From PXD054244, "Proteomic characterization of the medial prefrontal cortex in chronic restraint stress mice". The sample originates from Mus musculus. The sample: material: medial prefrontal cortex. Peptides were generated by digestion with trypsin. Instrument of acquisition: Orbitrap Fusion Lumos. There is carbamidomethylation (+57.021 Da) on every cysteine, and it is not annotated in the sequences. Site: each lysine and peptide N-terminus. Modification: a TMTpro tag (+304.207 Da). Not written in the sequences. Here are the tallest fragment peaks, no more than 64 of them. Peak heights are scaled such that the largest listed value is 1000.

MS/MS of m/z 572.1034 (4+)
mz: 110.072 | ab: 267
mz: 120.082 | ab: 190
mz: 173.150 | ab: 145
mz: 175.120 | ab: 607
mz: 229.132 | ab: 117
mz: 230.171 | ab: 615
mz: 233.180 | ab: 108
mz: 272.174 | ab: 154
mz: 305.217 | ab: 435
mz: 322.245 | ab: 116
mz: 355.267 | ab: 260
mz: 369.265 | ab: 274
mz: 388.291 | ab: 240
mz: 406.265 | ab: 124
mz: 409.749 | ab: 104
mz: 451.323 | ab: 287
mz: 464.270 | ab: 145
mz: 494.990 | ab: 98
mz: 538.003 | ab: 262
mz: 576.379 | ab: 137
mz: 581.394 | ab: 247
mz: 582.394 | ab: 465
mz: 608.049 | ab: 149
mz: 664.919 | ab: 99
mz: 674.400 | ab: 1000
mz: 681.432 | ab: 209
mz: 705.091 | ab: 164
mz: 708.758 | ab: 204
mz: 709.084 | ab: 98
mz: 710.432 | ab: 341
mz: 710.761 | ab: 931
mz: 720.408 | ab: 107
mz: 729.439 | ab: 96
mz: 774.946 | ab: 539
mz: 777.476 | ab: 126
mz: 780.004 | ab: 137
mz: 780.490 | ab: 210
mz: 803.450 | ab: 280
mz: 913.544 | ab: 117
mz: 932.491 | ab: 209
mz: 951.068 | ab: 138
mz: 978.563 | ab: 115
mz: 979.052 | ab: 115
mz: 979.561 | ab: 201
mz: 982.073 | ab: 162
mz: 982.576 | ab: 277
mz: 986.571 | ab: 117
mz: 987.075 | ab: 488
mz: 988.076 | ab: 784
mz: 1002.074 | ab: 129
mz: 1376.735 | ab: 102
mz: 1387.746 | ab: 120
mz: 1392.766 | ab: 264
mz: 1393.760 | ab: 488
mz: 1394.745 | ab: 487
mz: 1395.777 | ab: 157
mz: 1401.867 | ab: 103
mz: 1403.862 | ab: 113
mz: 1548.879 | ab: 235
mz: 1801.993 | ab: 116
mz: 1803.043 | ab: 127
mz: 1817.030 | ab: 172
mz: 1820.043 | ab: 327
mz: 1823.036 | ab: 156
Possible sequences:
* KPSKEEPLFAAR, 99%
Modified residues: only the fixed ones
Calculated mass: 2284.3725 Da
Precursor error: +5.2 ppm
Share of listed intensity explained: 29%
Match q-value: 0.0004
From protein: Inositol 1,4,5-trisphosphate-gated calcium channel ITPR1 (Itpr1, P11881)
Measured neutral mass: 2284.384 Da
Order not fixed by the main ion series: P2-K4, P7-L8, F9-A11
Peak labels: F immonium 120.082, y1 175.120, y2-NH3 229.132, cleaved tag 305.217, b1^2+ 369.265, y4 464.270, b5^3+ 494.990, b6^3+ 538.003, b8^3+ 608.049, y6 674.400, y11^2+ 774.946, y7 803.450, y8 932.491, y11 1548.879